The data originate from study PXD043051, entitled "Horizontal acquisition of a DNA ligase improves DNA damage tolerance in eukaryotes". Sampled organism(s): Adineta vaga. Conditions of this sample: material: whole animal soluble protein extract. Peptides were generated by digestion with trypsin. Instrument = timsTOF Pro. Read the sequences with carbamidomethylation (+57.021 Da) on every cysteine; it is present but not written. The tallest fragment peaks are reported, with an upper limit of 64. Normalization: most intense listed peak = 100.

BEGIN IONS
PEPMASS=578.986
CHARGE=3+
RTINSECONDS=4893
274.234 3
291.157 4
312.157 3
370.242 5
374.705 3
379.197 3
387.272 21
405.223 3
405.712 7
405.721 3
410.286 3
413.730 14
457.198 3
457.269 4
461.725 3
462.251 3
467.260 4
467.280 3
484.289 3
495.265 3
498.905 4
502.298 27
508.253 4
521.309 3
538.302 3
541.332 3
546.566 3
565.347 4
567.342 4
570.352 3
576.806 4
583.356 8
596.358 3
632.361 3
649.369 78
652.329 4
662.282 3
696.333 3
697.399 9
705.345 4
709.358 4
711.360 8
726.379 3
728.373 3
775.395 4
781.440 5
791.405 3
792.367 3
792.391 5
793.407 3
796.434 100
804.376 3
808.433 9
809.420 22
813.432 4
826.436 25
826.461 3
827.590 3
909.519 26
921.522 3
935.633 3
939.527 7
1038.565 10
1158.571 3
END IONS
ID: QKINVNEIFFDLVR (prob. 0.90)
Monoisotopic mass: 1733.9465 Da
Share of listed intensity explained: 68%
Cleavages seen: 9 of 13
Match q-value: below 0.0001
Identified fragments: y3 = 387.272; y4 = 502.298; y5 = 649.369; y6 = 796.434; y7 = 909.519; y8 = 1038.565; y9++ = 576.806; b3 = 370.242; b4 = 484.289; b5 = 583.356; b6 = 697.399; b7 = 826.436; b8 = 939.527; b4-NH3 = 467.260; b5-H2O = 565.347; b7-H2O = 808.433; b7-NH3 = 809.420; b8-H2O = 921.522